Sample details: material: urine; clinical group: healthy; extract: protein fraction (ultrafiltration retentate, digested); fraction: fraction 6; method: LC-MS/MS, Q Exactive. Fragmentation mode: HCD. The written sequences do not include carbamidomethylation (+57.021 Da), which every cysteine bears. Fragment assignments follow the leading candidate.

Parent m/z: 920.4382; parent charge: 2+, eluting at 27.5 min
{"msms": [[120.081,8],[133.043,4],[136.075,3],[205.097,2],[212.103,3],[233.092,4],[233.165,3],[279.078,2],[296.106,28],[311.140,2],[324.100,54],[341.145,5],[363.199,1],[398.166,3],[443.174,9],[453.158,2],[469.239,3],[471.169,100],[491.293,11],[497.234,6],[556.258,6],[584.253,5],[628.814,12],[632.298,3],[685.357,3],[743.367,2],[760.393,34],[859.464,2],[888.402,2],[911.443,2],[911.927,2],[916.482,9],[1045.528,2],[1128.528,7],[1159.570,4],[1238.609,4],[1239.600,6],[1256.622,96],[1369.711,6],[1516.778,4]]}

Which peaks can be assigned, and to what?
imm(F) 120.08, a1 133.04, imm(Y) 136.08, internal PN 212.10, a2 296.11, internal YF 311.14, b2 324.10, internal PNE 341.15, internal PNEG 398.17, a3 443.17, b3-H2O 453.16, b3 471.17, y4 491.29, internal PNEGV 497.23, a4 556.26, b4 584.25, y12²⁺ 628.81, y13²⁺ 685.36, y7-NH3 743.37, y7 760.39, y8 859.46, prec-NH3²⁺ 911.93, y9 916.48, y10 1045.53, y11 1159.57, y12-H2O 1238.61, y12-NH3 1239.60, y12 1256.62, y13 1369.71, y14 1516.78

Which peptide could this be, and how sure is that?
CYFIPNEGVPGDSTRK, 0.99

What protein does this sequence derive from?
Beta-microseminoprotein (MSMB, P08118), residues 22 to 37.